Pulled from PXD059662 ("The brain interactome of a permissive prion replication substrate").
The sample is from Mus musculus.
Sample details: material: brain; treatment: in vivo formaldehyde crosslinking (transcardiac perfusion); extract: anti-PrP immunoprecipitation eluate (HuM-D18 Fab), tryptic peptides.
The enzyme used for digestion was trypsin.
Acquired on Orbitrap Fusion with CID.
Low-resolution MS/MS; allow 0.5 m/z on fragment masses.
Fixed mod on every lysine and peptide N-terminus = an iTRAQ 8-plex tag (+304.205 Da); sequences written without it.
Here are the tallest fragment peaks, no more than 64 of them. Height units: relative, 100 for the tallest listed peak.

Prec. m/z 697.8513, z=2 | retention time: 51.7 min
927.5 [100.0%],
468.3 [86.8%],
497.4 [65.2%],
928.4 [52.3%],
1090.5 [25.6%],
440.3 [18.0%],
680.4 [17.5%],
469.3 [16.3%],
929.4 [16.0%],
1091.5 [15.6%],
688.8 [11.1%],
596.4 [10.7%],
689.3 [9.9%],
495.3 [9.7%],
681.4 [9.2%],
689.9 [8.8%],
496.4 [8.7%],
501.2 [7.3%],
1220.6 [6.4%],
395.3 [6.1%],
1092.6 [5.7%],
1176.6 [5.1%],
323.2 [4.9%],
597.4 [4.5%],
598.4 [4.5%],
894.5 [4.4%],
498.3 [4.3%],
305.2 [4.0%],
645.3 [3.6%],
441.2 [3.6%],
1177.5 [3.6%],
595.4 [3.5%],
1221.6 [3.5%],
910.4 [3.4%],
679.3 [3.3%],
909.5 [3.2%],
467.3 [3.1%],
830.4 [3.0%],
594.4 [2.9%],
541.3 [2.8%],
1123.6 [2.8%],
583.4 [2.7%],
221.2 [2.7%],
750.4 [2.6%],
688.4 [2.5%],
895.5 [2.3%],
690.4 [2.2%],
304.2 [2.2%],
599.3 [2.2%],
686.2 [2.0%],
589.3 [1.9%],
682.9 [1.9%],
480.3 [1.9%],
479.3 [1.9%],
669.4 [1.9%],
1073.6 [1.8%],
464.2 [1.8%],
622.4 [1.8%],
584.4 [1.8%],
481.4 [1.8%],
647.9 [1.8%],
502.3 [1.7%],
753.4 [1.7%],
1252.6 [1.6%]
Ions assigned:
* 927.5 = y10
* 468.3 = b1
* 928.4 = y10 iso1
* 440.3 = a1
* 469.3 = b1 iso1
* 688.8 = precursor-H2O++
* 501.2 = y5
* 1220.6 = b10
* 323.2 = y7++
* 894.5 = b6
* 645.3 = y7
* 1221.6 = b10 iso1
* 910.4 = y10-NH3
* 909.5 = y10-H2O
* 830.4 = y9
* 594.4 = a3
* 750.4 = b4
* 895.5 = b6 iso1
* 502.3 = y5 iso1
Matches:
  YPGQGSPGGN[Deamidated]R | 0.90
Mods: deamidation on N10 | Elemental formula: C52[13C]7H91N18[15N]O20 | Monoisotopic mass: 1393.6893 Da | Precursor mass error: -0.9 ppm | Explained intensity: 53% | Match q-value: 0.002